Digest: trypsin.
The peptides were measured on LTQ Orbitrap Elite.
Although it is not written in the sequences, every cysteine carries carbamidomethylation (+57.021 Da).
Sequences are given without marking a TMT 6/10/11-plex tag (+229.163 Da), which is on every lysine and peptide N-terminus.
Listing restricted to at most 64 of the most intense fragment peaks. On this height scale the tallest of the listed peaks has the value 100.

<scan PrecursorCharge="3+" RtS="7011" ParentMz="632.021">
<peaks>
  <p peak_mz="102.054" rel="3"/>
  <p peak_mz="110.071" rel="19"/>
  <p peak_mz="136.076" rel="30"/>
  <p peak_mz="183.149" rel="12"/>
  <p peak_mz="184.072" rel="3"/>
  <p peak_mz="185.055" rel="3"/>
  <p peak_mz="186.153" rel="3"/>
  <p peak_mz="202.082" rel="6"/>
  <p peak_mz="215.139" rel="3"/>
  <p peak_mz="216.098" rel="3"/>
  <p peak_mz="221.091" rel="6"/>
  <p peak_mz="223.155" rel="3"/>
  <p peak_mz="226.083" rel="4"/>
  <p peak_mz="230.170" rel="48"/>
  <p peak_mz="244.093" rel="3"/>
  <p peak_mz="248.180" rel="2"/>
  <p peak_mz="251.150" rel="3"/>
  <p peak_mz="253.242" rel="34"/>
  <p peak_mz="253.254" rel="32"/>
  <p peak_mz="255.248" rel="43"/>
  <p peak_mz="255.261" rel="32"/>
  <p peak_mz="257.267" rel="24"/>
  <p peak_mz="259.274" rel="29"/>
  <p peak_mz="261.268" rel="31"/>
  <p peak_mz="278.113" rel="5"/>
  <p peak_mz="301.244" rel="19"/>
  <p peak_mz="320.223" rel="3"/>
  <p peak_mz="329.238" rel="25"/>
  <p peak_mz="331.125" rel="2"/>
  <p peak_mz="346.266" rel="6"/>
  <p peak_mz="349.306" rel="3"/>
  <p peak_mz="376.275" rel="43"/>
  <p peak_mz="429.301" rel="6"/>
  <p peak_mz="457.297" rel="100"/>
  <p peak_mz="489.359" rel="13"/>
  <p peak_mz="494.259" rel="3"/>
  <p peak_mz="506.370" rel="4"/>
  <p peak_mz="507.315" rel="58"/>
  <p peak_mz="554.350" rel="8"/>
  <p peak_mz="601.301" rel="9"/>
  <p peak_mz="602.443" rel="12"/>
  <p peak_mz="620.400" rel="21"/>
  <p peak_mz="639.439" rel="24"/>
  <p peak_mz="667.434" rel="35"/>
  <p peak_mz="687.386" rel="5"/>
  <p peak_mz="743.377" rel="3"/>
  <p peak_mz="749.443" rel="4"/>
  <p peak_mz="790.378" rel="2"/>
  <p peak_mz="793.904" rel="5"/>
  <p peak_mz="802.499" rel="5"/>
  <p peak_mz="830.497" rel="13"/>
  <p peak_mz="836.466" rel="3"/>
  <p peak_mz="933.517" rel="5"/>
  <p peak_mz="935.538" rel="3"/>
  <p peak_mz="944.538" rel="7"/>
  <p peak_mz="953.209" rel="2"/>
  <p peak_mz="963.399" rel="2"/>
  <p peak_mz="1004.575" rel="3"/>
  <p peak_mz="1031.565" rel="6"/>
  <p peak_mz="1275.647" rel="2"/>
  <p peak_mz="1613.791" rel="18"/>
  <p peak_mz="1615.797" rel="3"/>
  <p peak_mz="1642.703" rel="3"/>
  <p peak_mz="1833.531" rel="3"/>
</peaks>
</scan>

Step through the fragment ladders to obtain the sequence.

The precursor, m/z 632.021 with charge state 3+, has neutral mass 1893.041 Da.

With water plus a proton (19.018) as the starting point, the y ladder from the C-terminus reads:
y1 376.275: +357.257 = K(+229.16)
y2 507.315: +131.040 = M
y3 620.400: +113.085 = L/I
y4 749.443: +129.043 = E
Step from the final y ion to the whole peptide (MH+): 1144.61 = a gap that this step does not resolve

The b series is read from the N-terminus and starts from a proton (1.007):
b1 329.238: +328.231 = V with the terminal +229.16
b2 457.297: +128.059 = Q
b3 554.350: +97.053 = P
b4 667.434: +113.084 = L/I
b5 830.497: +163.063 = Y
b 944.538: +114.041 = possibly N, or G + G
b 1031.565: +87.027 = S

b 1031.565 plus y 749.443 differs from the neutral mass plus two protons by 114.05 = N

Together the steps give VQPLY[114.041 Da]SNELMK, with each open stretch written as its mass. Read L as L or I.

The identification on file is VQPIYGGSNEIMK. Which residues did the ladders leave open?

The gap of 114.041 is GG, calculated 114.043.
Total: 1893.044 Da calculated, 1893.041 Da from the precursor.

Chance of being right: 99%
Peaks accounted for: 102.05 [immonium E] | 136.08 [immonium Y] | 184.07 [internal-SN-H2O] | 202.08 [internal-SN] | 216.10 [internal-NE-CO] | 221.09 [internal-YG] | 226.08 [internal-NE-H2O] | 230.17 [cleaved tag] | 244.09 [internal-NE] | 278.11 [internal-YGG] | 301.24 [a1] | 329.24 [b1] | 331.13 [internal-SNE] | 376.28 [y1] | 429.30 [a2] | 457.30 [b2] | 507.32 [y2] | 554.35 [b3] | 620.40 [y3] | 639.44 [a4] | 667.43 [b4] | 749.44 [y4] | 802.50 [a5] | 830.50 [b5] | 944.54 [b7] | 1031.57 [b8]